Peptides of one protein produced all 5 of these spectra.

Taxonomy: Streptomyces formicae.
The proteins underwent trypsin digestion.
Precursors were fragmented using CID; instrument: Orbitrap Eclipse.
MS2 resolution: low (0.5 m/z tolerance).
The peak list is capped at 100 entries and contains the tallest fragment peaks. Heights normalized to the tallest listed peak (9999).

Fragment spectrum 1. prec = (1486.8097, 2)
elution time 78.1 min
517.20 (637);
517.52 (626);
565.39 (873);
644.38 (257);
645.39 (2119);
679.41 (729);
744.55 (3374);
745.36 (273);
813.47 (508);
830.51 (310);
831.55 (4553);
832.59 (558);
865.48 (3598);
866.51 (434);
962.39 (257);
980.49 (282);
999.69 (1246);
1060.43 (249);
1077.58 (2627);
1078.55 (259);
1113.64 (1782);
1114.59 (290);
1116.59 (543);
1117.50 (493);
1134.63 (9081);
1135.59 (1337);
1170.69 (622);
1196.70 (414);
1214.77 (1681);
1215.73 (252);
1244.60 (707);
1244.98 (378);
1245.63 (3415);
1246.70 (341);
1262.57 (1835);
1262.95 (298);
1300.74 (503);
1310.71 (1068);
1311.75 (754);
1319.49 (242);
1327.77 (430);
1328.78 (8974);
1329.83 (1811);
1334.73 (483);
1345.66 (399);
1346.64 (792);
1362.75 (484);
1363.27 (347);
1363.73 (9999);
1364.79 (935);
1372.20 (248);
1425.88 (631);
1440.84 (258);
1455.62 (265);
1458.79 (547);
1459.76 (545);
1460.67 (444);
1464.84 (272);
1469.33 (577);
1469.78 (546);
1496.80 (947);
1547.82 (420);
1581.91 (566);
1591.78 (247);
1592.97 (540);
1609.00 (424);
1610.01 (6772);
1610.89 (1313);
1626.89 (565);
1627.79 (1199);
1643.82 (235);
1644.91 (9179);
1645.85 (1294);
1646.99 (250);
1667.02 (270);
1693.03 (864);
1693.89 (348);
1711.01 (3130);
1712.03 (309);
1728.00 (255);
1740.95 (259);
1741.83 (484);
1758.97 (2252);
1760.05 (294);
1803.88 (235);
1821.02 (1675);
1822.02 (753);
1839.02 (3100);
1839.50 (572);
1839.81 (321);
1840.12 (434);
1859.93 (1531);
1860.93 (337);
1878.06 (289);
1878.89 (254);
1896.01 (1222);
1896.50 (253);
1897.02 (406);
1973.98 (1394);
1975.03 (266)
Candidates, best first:
1. [TMTpro]-LVQVSPANTNPALTQGPDWNGGK[TMTpro] 99%
Ion assignments:
mz,ion
565.39,y3+
679.41,y4+
865.48,y5+
980.49,y6+
1077.58,y7+
1134.63,y8+
1262.57,y9+
1363.73,y10+
1547.82,y12+
1644.91,y13+
1758.97,y14+
1859.93,y15+
1973.98,y16+
517.52,b2+
645.39,b3+
744.55,b4+
831.55,b5+
999.69,b7+
1113.64,b8+
1214.77,b9+
1328.78,b10+
1425.88,b11+
1496.80,b12+
1610.01,b13+
1711.01,b14+
1839.02,b15+
1896.01,b16+
1116.59,y8-H2O+
1244.60,y9-H2O+
1245.63,y9-NH3+
1345.66,y10-H2O+
1346.64,y10-NH3+
1458.79,y11-H2O+
1626.89,y13-H2O+
1627.79,y13-NH3+
1740.95,y14-H2O+
1741.83,y14-NH3+
813.47,b5-H2O+
1196.70,b9-H2O+
1310.71,b10-H2O+
1592.97,b13-NH3+
1693.03,b14-H2O+
1821.02,b15-H2O+
1878.06,b16-H2O+
1300.74,a10+
745.36,b4+ isotope
832.59,b5+ isotope
866.51,y5+ isotope
1078.55,y7+ isotope
1114.59,b8+ isotope
1135.59,y8+ isotope
1215.73,b9+ isotope
1246.70,y9-NH3+ isotope
1329.83,b10+ isotope
1364.79,y10+ isotope
1610.89,b13+ isotope
1645.85,y13+ isotope
1712.03,b14+ isotope
1760.05,y14+ isotope
1860.93,y15+ isotope
1878.89,b16-H2O+ isotope

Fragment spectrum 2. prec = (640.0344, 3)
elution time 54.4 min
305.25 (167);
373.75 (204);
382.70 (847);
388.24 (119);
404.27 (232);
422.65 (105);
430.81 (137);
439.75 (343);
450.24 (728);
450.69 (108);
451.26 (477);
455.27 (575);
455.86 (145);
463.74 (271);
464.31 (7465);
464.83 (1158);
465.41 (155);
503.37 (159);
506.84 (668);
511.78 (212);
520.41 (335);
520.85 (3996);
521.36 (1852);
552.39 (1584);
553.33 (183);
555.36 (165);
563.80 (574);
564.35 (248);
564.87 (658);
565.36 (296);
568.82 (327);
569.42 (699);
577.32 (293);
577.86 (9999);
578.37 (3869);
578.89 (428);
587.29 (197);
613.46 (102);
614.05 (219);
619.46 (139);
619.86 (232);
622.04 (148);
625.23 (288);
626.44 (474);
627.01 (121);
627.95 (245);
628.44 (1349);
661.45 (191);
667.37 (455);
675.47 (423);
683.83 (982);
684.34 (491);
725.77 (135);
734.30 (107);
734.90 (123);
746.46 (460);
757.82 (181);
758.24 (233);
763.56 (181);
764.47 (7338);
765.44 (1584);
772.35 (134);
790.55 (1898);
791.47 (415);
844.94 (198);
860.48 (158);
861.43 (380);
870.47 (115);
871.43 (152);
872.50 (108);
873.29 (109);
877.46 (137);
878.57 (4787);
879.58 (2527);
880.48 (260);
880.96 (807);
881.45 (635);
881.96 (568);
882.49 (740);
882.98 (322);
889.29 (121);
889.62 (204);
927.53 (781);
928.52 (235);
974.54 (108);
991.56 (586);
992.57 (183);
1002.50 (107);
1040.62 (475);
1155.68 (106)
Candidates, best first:
1. [TMTpro]-VVGTEHINPDTK[TMTpro] 99%
Ion assignments:
mz,ion
552.39,y2+
667.37,y3+
764.47,y4+
382.70,y4++
878.57,y5+
439.75,y5++
991.56,y6+
564.87,y7++
404.27,b1+
790.55,b5+
927.53,b6+
464.31,b6++
1040.62,b7+
520.85,b7++
577.86,b8++
626.44,b9++
683.83,b10++
746.46,y4-H2O+
553.33,y2+ isotope
765.44,y4+ isotope
791.47,b5+ isotope
879.58,y5+ isotope
928.52,b6+ isotope
992.57,y6+ isotope

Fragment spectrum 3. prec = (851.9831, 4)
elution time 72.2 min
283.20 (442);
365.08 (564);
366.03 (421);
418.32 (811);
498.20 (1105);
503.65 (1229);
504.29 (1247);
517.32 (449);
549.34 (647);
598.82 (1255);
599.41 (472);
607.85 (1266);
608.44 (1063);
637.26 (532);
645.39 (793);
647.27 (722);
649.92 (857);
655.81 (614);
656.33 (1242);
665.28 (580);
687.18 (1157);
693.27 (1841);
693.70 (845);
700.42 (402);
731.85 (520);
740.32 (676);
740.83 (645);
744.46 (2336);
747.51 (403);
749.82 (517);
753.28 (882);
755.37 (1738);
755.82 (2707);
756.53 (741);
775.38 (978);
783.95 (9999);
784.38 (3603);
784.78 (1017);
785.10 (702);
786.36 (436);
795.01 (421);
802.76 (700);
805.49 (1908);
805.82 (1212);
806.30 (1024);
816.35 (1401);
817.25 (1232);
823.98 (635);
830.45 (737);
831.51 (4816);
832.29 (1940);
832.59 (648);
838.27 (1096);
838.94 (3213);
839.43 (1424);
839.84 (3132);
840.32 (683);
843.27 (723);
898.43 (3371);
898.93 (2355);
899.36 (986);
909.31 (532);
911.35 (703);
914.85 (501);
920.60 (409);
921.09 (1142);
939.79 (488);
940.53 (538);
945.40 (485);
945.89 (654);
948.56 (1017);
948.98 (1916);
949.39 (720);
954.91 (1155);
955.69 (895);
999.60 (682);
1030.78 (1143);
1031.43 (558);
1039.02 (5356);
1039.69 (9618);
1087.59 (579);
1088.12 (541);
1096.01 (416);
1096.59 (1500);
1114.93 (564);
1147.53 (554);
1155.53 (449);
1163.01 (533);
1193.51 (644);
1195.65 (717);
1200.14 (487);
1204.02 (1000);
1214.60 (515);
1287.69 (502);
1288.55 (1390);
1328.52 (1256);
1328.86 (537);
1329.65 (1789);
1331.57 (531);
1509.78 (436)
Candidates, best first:
1. [TMTpro]-LVQVSPANTNPALTQGPDWNGGK[TMTpro]K[TMTpro] 99%
Ion assignments:
mz,ion
940.53,y3+
1509.78,y8+
755.37,y8++
783.95,y9++
898.43,y11++
954.91,y12++
1039.02,y14++
693.27,y14+++
1096.01,y15++
1204.02,y17++
1287.69,y19++
921.09,y21+++
418.32,b1+
517.32,b2+
645.39,b3+
744.46,b4+
831.51,b5+
999.60,b7+
1214.60,b9+
1328.86,b10+
805.49,b13++
948.98,b16++

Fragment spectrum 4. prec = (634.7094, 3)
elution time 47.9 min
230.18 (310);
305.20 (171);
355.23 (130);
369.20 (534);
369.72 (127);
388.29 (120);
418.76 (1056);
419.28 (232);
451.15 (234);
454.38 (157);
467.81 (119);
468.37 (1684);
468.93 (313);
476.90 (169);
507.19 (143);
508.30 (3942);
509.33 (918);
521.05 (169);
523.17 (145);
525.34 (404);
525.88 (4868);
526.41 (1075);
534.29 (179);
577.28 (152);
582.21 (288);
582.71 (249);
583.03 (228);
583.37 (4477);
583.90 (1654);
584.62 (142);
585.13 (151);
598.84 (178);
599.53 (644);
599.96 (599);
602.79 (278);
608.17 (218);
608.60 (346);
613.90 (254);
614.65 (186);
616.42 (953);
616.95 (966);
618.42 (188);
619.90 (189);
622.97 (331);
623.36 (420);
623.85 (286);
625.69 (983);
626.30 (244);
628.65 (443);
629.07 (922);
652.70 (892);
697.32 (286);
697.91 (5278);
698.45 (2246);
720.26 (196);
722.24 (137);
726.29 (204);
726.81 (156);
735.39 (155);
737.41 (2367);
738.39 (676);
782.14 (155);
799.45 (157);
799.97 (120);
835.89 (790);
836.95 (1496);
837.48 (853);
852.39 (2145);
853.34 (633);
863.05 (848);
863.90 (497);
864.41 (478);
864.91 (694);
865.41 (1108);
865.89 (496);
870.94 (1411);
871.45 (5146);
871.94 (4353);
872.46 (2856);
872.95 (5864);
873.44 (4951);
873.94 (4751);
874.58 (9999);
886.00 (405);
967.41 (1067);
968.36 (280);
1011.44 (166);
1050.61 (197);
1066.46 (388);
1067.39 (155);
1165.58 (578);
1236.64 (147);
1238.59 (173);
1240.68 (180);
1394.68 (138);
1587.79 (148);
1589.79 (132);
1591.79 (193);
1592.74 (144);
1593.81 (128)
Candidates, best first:
1. [TMTpro]-K[TMTpro]VVDDNDGK[TMTpro] 99%
Ion assignments:
mz,ion
451.15,y1+
508.30,y2+
623.36,y3+
852.39,y5+
967.41,y6+
1066.46,y7+
418.76,b2++
468.37,b3++
1050.61,b4+
525.88,b4++
697.91,b7++
726.29,b8++
583.37,y8++ or b5++
737.41,y4+ or b1+
629.07,precursor-H2O+++
509.33,y2+ isotope
853.34,y5+ isotope
968.36,y6+ isotope
1067.39,y7+ isotope

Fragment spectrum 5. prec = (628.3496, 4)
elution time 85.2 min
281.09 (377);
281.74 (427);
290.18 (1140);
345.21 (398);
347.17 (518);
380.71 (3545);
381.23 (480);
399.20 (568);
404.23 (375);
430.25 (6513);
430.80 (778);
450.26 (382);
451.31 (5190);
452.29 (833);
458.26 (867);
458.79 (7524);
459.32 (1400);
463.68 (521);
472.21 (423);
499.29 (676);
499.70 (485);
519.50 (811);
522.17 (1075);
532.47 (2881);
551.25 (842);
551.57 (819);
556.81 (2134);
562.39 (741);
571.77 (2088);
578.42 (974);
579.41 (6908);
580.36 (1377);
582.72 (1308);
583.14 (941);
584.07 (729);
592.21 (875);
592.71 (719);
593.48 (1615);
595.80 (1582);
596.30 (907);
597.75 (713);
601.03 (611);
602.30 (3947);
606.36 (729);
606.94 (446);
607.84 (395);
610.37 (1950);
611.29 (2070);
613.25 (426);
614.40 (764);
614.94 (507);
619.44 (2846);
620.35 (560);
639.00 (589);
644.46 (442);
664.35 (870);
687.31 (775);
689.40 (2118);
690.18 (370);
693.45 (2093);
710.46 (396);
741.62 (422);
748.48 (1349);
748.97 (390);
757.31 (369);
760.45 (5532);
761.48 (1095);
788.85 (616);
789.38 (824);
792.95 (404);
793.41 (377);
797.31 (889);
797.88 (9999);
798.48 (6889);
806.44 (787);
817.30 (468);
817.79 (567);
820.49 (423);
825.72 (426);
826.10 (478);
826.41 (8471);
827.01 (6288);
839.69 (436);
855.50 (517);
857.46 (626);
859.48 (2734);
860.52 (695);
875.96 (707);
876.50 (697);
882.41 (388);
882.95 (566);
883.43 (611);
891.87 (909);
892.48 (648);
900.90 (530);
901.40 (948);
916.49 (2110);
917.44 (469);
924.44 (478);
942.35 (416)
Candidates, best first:
1. [TMTpro]-DVLGAVGPLNSSVAESMQK[TMTpro] 99%
Ion assignments:
mz,ion
451.31,y1+
579.41,y2+
290.18,y2++
710.46,y3+
797.31,y4+
797.88,y12++
826.41,y13++
875.96,y14++
689.40,b4+
760.45,b5+
380.71,b5++
859.48,b6+
430.25,b6++
916.49,b7+
458.79,b7++
664.35,b11++
562.39,y2-NH3+
614.40,b3-H2O+
748.48,b13-H2O++
452.29,y1+ isotope
580.36,y2+ isotope
761.48,b5+ isotope
860.52,b6+ isotope
917.44,b7+ isotope

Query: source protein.
Branched-chain amino acid ABC transporter, amino acid-binding protein (KY5_1964, A0A291Q5U5).

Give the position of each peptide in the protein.
DVLGAVGPLNSSVAESMQK (108-126), LVQVSPANTNPALTQGPDWNGGK (133-155), LVQVSPANTNPALTQGPDWNGGKK (133-156), VVGTEHINPDTK (218-229), KVVDDNDGK (344-352).

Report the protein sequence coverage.
Sequence coverage is 15% (64 of 418 residues).